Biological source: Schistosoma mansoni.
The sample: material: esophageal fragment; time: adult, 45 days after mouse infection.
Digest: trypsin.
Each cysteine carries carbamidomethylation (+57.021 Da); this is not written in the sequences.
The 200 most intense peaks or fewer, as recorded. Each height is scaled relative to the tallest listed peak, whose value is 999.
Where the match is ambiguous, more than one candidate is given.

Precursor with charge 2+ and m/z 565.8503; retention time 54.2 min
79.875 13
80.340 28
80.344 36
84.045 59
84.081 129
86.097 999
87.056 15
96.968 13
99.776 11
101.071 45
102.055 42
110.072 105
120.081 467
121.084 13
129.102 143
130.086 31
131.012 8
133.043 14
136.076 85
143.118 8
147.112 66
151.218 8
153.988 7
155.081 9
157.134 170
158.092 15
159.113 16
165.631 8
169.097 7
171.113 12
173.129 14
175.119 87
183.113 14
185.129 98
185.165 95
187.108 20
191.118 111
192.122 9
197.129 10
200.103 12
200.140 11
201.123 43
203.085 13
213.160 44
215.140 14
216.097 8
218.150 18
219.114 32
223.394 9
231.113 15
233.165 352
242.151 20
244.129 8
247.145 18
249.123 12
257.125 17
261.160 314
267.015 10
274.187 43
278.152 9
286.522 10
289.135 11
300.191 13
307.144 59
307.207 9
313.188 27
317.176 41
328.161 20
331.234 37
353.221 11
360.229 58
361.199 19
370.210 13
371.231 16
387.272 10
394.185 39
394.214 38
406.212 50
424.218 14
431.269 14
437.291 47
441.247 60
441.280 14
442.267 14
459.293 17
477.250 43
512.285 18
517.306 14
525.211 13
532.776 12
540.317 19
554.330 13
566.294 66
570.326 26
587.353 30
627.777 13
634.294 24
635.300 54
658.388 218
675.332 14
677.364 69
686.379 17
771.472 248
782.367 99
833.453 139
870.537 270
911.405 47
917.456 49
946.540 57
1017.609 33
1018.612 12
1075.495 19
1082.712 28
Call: IFVLAQQLAK
Match confidence: high, 99%
Molecular formula: C54H91N13O13
Share of listed intensity explained: 67%
Bond coverage: 9 of 9
Precursor neutral mass: 1129.686 Da
Order taken from the database: none
Fragment assignments:
84.045  immonium Q-NH3
84.081  immonium K-NH3
86.097  immonium L/I
101.071  immonium Q
120.081  immonium F
121.084  immonium F isotope
129.102  y1-H2O
130.086  y1-NH3
147.112  y1
157.134  internal LA-CO
185.129  internal LA
185.165  internal VL-CO
200.103  internal AQ
200.140  y2-H2O
201.123  y2-NH3
213.160  internal VL
218.150  y2
233.165  a2
242.151  internal QL
247.145  internal FV
257.125  internal QQ
261.160  b2
313.188  internal LAQ
328.161  internal AQQ
331.234  y3
360.229  b3
370.210  internal QQL
441.247  internal LAQQ
441.280  y4-H2O
442.267  y4-NH3
459.293  y4
570.326  y5-NH3
587.353  y5
658.388  y6
771.472  y7
870.537  y8
1017.609  y9
1018.612  y9 isotope